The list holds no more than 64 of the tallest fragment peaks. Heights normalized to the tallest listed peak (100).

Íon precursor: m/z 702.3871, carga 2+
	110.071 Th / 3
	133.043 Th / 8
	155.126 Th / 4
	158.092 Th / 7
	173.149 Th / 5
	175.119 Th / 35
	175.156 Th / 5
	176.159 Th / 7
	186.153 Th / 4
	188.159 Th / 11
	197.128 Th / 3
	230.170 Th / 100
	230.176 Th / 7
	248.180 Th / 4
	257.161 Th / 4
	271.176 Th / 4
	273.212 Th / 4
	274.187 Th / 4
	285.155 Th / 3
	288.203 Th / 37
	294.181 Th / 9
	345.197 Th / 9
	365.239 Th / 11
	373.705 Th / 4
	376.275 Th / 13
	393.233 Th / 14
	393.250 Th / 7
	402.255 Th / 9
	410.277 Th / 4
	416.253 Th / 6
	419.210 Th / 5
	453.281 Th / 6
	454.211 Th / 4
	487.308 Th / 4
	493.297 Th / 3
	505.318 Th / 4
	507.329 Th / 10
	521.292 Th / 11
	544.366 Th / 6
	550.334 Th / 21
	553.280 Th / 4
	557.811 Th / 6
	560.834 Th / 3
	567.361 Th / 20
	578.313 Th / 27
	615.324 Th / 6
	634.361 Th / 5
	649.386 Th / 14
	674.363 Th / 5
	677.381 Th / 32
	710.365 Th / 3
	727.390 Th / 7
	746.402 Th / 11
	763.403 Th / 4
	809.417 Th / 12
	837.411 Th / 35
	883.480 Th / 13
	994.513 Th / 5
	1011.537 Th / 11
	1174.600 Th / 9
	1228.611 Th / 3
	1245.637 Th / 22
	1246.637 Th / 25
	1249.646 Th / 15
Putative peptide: [TMT6plex]-YQGVC[Carbamidomethyl]PPVVR (confidence 0.99)
Mods: a TMT 6/10/11-plex tag on the N-terminus and carbamidomethylation on C5
Chemical formula: C60[13C]4H103N16[15N]O16S
Monoisotopic mass: 1402.7594 Da
Precursor error: +0.2 ppm
Share of listed intensity explained: 60%
Observed mass: 1402.760 Da
Order not shown by the fragments: P6-V8
Fragment assignments:
* 133.043 = C(cam) immonium
* 158.092 = y1-17
* 175.119 = y1
* 230.170 = cleaved tag
* 257.161 = y2-17
* 274.187 = y2
* 285.155 = QGV internal
* 294.181 = PPV internal
* 365.239 = a1
* 393.233 = b1
* 393.250 = PPVV internal
* 453.281 = y4-17
* 454.211 = VC[Carbamidomethyl]PP internal
* 493.297 = a2
* 521.292 = b2
* 550.334 = y5-17
* 567.361 = y5
* 578.313 = b3
* 649.386 = a4
* 677.381 = b4
* 710.365 = y6-17
* 727.390 = y6
* 809.417 = a5
* 837.411 = b5
* 883.480 = y8
* 994.513 = y9-17
* 1011.537 = y9

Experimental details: Sample species: Sus scrofa domesticus. Sample details: material: lung tissue; tmt mix: control and hydrogen sulfide inhalation lung samples; fraction: fraction 4. The protease here was trypsin. MS instrument: Orbitrap Fusion Lumos | fragmentation: HCD.